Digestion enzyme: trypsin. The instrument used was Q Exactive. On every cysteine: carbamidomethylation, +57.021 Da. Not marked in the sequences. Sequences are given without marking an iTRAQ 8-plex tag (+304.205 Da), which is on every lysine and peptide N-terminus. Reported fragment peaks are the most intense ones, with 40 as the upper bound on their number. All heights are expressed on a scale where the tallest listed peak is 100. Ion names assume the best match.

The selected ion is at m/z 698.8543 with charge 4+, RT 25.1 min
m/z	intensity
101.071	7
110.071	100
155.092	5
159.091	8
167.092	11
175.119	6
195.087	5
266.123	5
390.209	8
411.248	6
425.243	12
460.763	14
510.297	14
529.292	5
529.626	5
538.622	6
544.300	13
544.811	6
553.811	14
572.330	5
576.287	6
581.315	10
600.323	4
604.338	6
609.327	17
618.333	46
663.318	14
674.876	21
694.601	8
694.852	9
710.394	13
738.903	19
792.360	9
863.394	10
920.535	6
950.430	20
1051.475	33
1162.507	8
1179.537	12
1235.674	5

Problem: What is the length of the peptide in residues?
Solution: 23 residues long.

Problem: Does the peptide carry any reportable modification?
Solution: No modifications to list.

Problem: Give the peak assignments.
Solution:
175.119	y1
390.209	y4
576.287	y5
663.318	y6
792.360	y7
863.394	y8
950.430	y9
1051.475	y10
1179.537	y11
425.243	b4^2
920.535	b5
460.763	b5^2
510.297	b6^2
553.811	b7^2
1235.674	b8
618.333	b8^2
674.876	b9^2
710.394	b10^2
738.903	b11^2
538.622	b12^3
581.315	b13^3
1162.507	y11-NH3
544.811	b7-H2O^2
609.327	b8-H2O^2
694.601	parent-NH3^4
167.092	int. GH-CO
195.087	int. GH
266.123	int. HQ
101.071	imm. Q
110.071	imm. H
159.091	imm. W
694.852	parent-NH3^4 isotope

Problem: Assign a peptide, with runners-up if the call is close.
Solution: RQPYAVSELAGHQTSAESWGTGR
How sure: 99%

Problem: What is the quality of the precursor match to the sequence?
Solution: The mass error is -2.3 ppm, as the calculated m/z is 698.8559.

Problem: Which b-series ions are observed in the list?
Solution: b4, b5, b6, b7, b8, b9, b10, b11, b12 and b13.

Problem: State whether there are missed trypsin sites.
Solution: 1 found, after R1.

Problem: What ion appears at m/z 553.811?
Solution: m/z 553.811, ion b7^2, the first 7 residues (RQPYAVS), charge 2+.